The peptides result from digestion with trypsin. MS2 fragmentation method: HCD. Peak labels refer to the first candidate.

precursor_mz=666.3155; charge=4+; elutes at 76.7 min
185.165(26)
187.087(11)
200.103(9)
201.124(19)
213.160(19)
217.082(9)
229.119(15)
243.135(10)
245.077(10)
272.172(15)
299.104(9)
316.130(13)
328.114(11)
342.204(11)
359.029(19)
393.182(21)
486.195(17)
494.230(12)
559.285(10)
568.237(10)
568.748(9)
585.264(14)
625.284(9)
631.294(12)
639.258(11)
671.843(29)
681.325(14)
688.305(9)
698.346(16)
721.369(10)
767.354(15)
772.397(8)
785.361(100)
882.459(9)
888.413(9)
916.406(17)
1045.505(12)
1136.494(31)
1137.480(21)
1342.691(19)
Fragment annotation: {"393.182": "y3", "494.230": "y4", "631.294": "y5", "688.305": "y6", "785.361": "y7", "916.406": "y8", "1136.494": "y10", "568.748": "y10^2+", "625.284": "y11^2+", "486.195": "b5", "585.264": "b6", "698.346": "b7", "882.459": "b9", "767.354": "y7-H2O", "568.237": "b6-NH3", "681.325": "b7-NH3", "185.165": "internal VI-CO", "201.124": "internal SI", "213.160": "internal VI", "217.082": "internal ES", "316.130": "internal WE", "639.258": "internal PGHTMD"}
ID: ADGNQVILAWEESIGYMPGHTMDK
Reliability: 99%
Mods: none; Chemical formula: C116H176N30O38S2; Monoisotopic mass: 2661.2203 Da; Explained intensity: 63%; Bonds covered: 12 of 23; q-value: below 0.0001; Observed mass: 2661.233 Da